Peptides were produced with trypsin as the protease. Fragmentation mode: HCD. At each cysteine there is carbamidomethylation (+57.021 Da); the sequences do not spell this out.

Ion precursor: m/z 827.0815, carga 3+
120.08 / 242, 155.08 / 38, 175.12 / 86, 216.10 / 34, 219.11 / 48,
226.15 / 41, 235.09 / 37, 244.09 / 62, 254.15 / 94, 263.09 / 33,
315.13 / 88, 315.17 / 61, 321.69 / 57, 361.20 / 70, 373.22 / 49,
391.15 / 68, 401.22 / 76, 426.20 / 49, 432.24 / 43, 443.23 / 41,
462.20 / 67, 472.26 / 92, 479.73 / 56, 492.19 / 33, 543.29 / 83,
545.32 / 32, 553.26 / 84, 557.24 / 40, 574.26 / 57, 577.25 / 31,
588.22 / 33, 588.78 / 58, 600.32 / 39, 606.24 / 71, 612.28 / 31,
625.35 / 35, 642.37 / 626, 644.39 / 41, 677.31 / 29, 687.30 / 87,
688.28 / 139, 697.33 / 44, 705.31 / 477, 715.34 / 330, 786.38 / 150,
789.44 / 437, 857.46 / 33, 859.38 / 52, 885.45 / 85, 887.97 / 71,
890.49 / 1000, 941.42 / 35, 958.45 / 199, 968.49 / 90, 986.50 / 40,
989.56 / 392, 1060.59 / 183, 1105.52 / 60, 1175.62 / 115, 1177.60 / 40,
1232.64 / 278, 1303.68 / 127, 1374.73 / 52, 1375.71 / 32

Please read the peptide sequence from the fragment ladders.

The precursor is at m/z 827.0815, its charge is 3+, and its neutral mass is 2478.223 Da.

y ions read from the C-terminal end; the starting point is water plus a proton (19.018):
y1 175.12: +156.10 = R
y2 361.20: +186.08 = W
y3 432.24: +71.04 = A
y4 545.32: +113.08 = L/I
y5 642.37: +97.05 = P
y6 789.44: +147.07 = F
y7 890.49: +101.05 = T
y8 989.56: +99.07 = V
y9 1060.59: +71.03 = A
y10 1175.62: +115.03 = D
y11 1232.64: +57.02 = G
y12 1303.68: +71.04 = A
MH+ minus the last y ion: 1175.55 = residues not identified by this step

We read the b series from the N-terminus, starting from a proton (1.007):
b2 263.09: +262.08 = maybe D + F, or M + M; order not shown
b3 391.15: +128.06 = Q
b4 492.19: +101.04 = T
b5 606.24: +114.05 = N
b6 705.31: +99.07 = V
b8 859.38: +154.07 = maybe G + P; order not shown
b9 958.45: +99.07 = V
b10 1105.52: +147.07 = F

Across the two ladders, b 1105.52 to the complement of y 1303.68: 71.04 = A

That gives {262.08}QTNV{154.07}VFAAGDAVTFPLAWR; these steps do not settle the rest. I and L are not distinguished.

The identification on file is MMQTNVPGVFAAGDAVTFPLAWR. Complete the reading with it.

Gap 262.08 -> MM (262.081)
Gap 154.07 -> PG (154.074)
The whole peptide comes to 2478.219 Da, against 2478.223 measured.

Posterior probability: 99%
Interpreted peaks:
y1	175.12
y2	361.20
y3	432.24
y4	545.32
y5	642.37
y5++	321.69
y6	789.44
y7	890.49
y8	989.56
y9	1060.59
y10	1175.62
y11	1232.64
y12	1303.68
y17++	887.97
b2	263.09
b3	391.15
b4	492.19
b5	606.24
b6	705.31
b8	859.38
b9	958.45
b10	1105.52
y5-NH3	625.35
b5-H2O	588.22
b6-H2O	687.30
b6-NH3	688.28
b9-NH3	941.42
a2	235.09
a6	677.31
internal PG	155.08
internal TN	216.10
internal FA	219.11
internal AGD	244.09
internal VPG	254.15
internal AAGD	315.13
internal TNV	315.17
internal PGVF	401.22
internal QTNV	443.23
internal PGVFA	472.26
internal PGVFAA	543.29
immonium F	120.08